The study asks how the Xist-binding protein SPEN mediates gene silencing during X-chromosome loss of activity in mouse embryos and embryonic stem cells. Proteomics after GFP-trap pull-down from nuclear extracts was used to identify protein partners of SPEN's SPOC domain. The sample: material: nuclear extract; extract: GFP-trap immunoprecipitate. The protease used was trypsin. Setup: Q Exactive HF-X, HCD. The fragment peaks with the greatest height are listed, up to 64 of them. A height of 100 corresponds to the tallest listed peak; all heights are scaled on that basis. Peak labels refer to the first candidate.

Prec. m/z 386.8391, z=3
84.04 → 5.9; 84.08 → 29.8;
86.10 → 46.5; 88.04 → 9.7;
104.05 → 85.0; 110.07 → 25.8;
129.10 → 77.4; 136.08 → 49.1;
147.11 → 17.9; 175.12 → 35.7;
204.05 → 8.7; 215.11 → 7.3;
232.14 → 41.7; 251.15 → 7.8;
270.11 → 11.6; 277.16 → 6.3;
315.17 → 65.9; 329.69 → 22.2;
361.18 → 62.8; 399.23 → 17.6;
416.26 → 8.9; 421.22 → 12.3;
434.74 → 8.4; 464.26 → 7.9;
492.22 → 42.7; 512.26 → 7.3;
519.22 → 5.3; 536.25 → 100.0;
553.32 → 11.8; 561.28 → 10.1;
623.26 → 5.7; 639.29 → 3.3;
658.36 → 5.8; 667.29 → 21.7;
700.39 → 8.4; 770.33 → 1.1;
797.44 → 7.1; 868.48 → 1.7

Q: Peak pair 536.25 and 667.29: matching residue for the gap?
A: Measured gap 131.04 versus residue mass 131.04: a match to methionine (M).

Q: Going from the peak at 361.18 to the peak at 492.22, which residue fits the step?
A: The interval measures 131.04 and matches methionine (M), residue mass 131.04.

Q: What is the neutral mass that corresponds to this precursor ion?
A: Multiplying (m/z − 1.00728) by 3 gives a neutral mass of 1157.495 Da.

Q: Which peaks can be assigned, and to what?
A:
mz,ion
175.12,y1
232.14,y2
361.18,y3
492.22,y4
623.26,y5
421.22,b3
536.25,b4
667.29,b5
215.11,y2-NH3
519.22,b4-NH3
639.29,a5
84.04,Imm-E-H2O
88.04,Imm-D
104.05,Imm-M
136.08,Imm-Y

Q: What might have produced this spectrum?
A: RTYDMMEGR (firm, 99%)
Apparently also in the isolation window: YKAPFHQLR, charge 3, m/z 387.22; its peaks: y4 553.32, y5 700.39, y6 797.44, y7 868.48